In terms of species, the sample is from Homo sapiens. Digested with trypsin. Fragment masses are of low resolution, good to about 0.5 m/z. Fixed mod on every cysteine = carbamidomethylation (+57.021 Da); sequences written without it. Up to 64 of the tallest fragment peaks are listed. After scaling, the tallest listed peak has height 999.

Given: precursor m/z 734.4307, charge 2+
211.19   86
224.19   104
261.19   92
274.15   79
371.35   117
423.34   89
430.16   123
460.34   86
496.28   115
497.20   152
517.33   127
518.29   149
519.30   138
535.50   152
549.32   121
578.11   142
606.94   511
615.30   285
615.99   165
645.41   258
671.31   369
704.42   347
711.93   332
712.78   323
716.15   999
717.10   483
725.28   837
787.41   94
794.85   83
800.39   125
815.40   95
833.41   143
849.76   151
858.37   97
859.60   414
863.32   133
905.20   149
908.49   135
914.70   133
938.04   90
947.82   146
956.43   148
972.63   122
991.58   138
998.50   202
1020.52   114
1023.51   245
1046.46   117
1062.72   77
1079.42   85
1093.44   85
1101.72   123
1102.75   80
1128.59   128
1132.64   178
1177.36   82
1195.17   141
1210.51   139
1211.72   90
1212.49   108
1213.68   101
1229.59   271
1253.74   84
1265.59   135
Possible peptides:
* [Delta:H(2)C(2)]-VIQEIVDKSGVVR, moderate, 80%
* other, very weak, 20%
Peaks accounted for:
- 211.19: a(2)
- 274.15: y(2)
- 430.16: y(4)
- 496.28: b(4)
- 517.33: y(5)
- 645.41: y(6)
- 725.28: precursor-H2O 2+
- 859.60: y(8)
- 972.63: y(9)
- 1020.52: b(9)-H2O
- 1101.72: y(10)
- 1102.75: y(10) isotope
- 1229.59: y(11)